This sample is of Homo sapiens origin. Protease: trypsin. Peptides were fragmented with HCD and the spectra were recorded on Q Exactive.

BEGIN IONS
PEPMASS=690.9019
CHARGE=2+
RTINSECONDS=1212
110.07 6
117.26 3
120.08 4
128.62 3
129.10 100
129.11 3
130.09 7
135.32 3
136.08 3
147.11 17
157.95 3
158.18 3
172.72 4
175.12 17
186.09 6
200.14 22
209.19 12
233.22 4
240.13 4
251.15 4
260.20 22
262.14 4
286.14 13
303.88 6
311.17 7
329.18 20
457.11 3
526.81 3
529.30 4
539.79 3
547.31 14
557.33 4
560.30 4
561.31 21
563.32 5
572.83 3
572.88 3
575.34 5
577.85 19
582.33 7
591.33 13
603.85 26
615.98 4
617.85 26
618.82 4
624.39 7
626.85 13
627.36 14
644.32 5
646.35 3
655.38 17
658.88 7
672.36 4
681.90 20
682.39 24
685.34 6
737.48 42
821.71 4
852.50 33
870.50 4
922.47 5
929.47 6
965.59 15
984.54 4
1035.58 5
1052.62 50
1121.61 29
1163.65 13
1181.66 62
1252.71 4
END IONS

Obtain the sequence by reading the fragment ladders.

At charge 2+, a precursor m/z of 690.9019 gives a neutral mass of 1379.789 Da.

The y ions, taken from the C-terminus, build up from water plus a proton (19.018):
y1 147.11: +128.09 = K
y2 260.20: +113.09 = L/I
y(n) 624.39: +364.19 = unidentified residues
y(n) 737.48: +113.09 = L/I
y(n) 852.50: +115.02 = D
y(n) 965.59: +113.09 = L/I
y(n) 1052.62: +87.03 = S
y(n) 1181.66: +129.04 = E
The whole peptide (MH+) lies 199.14 above the last y ion, matching a gap (could be A + K, in either order)

b fragments, read from the N-terminus, starting with one proton (1.007):
b2 200.14: +199.13 = a gap (could be A + K, in either order)
b3 329.18: +129.04 = E
b5 529.30: +200.12 = a gap (could be L/I + S, or T + V, in either order)
b6 644.32: +115.02 = D
b(n) 984.54: +340.22 = unidentified residues
b(n) 1121.61: +137.07 = H
Step from the final b ion to the whole peptide (MH+ - H2O): 241.18 = a gap (could be K + L/I, in either order)

Between the cleavages of b 984.54 and y 624.39, by the precursor mass: 227.13 = a gap (could be A + R, or L/I + N, or Q + V, in either order)

Result: (199.13 Da)ESLDL(227.13 Da)HLK, incomplete where a mass is shown. Each L may be isoleucine.

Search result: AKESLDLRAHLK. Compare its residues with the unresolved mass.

199.13: AK, 199.132 by calculation
227.13: RA, 227.138 by calculation
The whole peptide comes to 1379.788 Da, against 1379.789 measured.

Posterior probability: 99%
Peak annotations: {"129.10": "y_1-H2O+", "1181.66": "y_10+", "1052.62": "y_9+", "737.48": "y_6+", "852.50": "y_7+", "1121.61": "b_10+", "617.85": "b_11++", "682.39": "parent-NH3++", "260.20": "y_2+", "200.14": "b_2+", "561.31": "b_10++", "329.18": "b_3+", "681.90": "parent-H2O++", "147.11": "y_1+", "655.38": "y_11++", "965.59": "y_8+", "591.33": "y_10++", "1163.65": "y_10-H2O+", "624.39": "y_5+", "311.17": "b_3-H2O+", "582.33": "y_10-H2O++", "130.09": "y_1-NH3+", "110.07": "imm(H)", "644.32": "b_6+", "251.15": "internal-HL", "529.30": "b_5+", "984.54": "b_9+", "526.81": "y_9++"}